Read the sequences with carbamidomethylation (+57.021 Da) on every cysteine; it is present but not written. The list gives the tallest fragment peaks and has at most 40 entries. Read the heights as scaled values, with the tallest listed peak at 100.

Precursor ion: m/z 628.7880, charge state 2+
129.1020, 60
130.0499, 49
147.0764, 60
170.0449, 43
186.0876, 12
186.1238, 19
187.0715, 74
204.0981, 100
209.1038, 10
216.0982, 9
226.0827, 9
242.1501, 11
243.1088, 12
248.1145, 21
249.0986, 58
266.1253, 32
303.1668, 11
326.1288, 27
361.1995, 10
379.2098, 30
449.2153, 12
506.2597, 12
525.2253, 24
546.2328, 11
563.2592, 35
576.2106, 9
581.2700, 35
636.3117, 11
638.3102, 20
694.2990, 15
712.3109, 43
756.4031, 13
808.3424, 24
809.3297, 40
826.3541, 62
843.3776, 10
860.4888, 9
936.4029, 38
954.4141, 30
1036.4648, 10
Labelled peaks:
130.05	y1-NH3+
147.08	y1+
186.09	y2-H2O+
187.07	y2-NH3+
204.10	y2+
243.11	int NQ
248.11	b2-H2O+
249.10	b2-NH3+
266.13	b2+
303.17	y3+
361.20	b3-H2O+
379.21	b3+
449.22	b4-NH3+
563.26	b5-H2O+
581.27	b5+
694.30	b6-H2O+
712.31	b6+
808.34	b7-H2O+
809.33	b7-NH3+
826.35	b7+
936.40	b8-H2O+
954.41	b8+
Potential peptides: {"QHISDMNQVGQ": 0.99}
Elemental formula: C50H81N17O19S; Precursor error: -0.1 ppm; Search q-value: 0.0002; From protein: non-specific serine/threonine protein kinase (ttbk-8.2, Q18553); Protein positions: 224-234; Species: Caenorhabditis elegans; Observed mass: 1255.561 Da; Order not shown by the fragments: Q1-H2, S4-D5

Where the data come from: The sample was taken from Caenorhabditis elegans. Recorded for this sample: strain: syp-4::ha(ie29); gfp::cosa-1(meIs8); genotype: HA-tagged SYP-4, GFP-tagged COSA-1; material: meiotic nuclei from germline; time: young adult (48 hours after L1); medium: peptone-enriched nematode growth medium with E. coli OP50; treatment: bait: anti-HA antibody (SYP-4::HA); extract: anti-HA immunoprecipitation, in-gel digestion. The proteins were cleaved with chymotrypsin.